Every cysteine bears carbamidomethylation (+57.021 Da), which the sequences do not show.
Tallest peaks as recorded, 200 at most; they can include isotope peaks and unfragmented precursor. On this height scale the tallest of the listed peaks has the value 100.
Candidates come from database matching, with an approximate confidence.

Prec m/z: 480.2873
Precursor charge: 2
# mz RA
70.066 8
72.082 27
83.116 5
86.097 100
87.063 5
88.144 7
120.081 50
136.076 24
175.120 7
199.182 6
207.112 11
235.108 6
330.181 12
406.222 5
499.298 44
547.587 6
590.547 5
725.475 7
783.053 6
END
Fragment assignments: 175.120 (y1); 499.298 (y4); 725.475 (y6); 235.108 (b2); 330.181 (b3-18); 207.112 (a2); 70.066 (immonium P); 86.097 (immonium L/I); 120.081 (immonium F)
Top candidate: FSLLPINR 90%
Chemical formula: C45H74N12O11; Monoisotopic mass: 958.5600 Da; Precursor error: +0.0 ppm; Cleavages seen: 3 of 7; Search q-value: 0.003; Organism: Sordaria macrospora; Residues the ladder does not order: F1-S2, P5-N7

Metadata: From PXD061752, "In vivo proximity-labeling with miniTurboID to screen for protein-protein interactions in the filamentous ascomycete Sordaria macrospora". Species of origin: Sordaria macrospora. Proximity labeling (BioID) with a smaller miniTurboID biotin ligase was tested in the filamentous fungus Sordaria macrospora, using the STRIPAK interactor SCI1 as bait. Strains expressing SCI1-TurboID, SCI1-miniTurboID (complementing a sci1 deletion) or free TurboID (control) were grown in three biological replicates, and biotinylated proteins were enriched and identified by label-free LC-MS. Experimental condition: material: mycelium, biotin affinity-enriched proteins; medium: Biomalt maize medium. Protein digestion was performed with trypsin. What were the spectra measured on? Q Exactive HF. The software merged each recognised isotope cluster into one peak at charge 1.